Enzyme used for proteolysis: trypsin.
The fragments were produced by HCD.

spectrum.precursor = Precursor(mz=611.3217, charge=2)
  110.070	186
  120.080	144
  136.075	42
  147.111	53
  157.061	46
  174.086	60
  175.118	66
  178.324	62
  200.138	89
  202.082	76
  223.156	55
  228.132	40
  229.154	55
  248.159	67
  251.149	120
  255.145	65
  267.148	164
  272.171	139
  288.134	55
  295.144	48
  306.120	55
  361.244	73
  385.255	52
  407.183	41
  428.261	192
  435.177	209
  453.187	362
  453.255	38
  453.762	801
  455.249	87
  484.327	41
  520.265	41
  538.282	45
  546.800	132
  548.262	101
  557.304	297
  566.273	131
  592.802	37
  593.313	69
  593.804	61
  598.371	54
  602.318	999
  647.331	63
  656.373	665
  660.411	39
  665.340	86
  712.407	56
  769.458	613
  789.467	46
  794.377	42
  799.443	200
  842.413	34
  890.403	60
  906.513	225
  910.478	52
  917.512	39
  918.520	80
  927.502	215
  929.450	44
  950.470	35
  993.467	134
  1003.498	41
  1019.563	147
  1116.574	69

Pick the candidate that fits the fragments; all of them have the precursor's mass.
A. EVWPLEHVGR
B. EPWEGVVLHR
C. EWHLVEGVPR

C.

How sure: 99%
Identified fragments: 110.07: immonium H | 175.12: y1 | 223.16: internal HL-CO | 251.15: internal HL | 255.15: y2-NH3 | 272.17: y2 | 288.13: a2 | 428.26: y4 | 435.18: b3-H2O | 453.19: b3 | 453.76: y8++ | 538.28: y9-NH3++ | 546.80: y9++ | 548.26: b4-H2O | 557.30: y5 | 566.27: b4 | 602.32: prec-H2O++ | 647.33: b5-H2O | 656.37: y6 | 665.34: b5 | 769.46: y7 | 794.38: b6 | 906.51: y8 | 950.47: b8